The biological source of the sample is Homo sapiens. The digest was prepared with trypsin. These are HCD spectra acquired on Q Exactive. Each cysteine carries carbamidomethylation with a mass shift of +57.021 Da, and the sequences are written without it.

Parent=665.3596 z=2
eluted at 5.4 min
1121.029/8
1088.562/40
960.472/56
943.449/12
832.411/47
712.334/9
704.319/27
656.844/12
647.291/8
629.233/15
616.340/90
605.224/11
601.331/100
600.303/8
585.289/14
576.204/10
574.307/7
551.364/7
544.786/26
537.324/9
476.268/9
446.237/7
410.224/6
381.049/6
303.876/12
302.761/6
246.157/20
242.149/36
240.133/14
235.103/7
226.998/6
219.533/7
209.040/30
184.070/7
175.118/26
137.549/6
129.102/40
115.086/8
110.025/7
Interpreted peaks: y(1) at 175.118 | y(2) at 246.157 | y(4) at 446.237 | y(6) at 704.319 | y(7) at 832.411 | y(8) at 960.472 | y(9) at 1088.562 | y(9)++ at 544.786 | b(2) at 242.149 | y(8)-NH3 at 943.449 | y(10)-NH3++ at 600.303 | precursor-NH3++ at 656.844
Top hit: LQKQKEEAEAR
Estimated probability: 0.99
Modifications: none; Molecular formula: C55H96N18O20; Calculated monoisotopic mass: 1328.7048 Da; Error: -0.1 ppm; Explained intensity: 41%; Cleavages seen: 7 of 10; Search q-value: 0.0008; Protein: MAP7 domain-containing protein 1 (MAP7D1, Q3KQU3); Location: 672-682; Protein's organism: Homo sapiens; Precursor neutral mass: 1328.705 Da